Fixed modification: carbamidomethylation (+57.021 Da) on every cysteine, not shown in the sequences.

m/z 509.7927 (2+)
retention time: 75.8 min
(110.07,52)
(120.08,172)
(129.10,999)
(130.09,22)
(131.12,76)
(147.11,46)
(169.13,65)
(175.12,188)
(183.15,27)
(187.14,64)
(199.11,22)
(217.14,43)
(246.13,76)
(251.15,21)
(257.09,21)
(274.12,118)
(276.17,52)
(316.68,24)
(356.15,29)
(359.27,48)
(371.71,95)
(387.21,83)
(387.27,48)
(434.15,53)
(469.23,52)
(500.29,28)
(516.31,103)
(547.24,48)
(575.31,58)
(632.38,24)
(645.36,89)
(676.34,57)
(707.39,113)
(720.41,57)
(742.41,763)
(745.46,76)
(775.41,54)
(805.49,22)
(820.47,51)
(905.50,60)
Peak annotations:
- y1, 147.11
- y3, 359.27
- y5, 632.38
- y6, 745.46
- y7, 905.50
- b2, 274.12
- b3, 387.21
- b4, 547.24
- y1-H2O, 129.10
- y1-NH3, 130.09
- a2, 246.13
Sequence: ICLCILVK (90%)
PTMs: only the fixed ones; Mass error: -0.6 ppm; Cleavages seen: 6 of 7; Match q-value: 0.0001; Neutral mass: 1017.571 Da

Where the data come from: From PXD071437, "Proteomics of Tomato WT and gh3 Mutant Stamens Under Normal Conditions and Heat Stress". The biological material was derived from Solanum lycopersicum. Stamens ground, lysed in SDT buffer, FASP tryptic digestion, nano-UPLC coupled to Q Exactive Plus orbitrap mass spectrometer. Recorded for this sample: strain: Micro-Tom; material: stamens from 10 mm floral buds. Enzyme used for proteolysis: trypsin.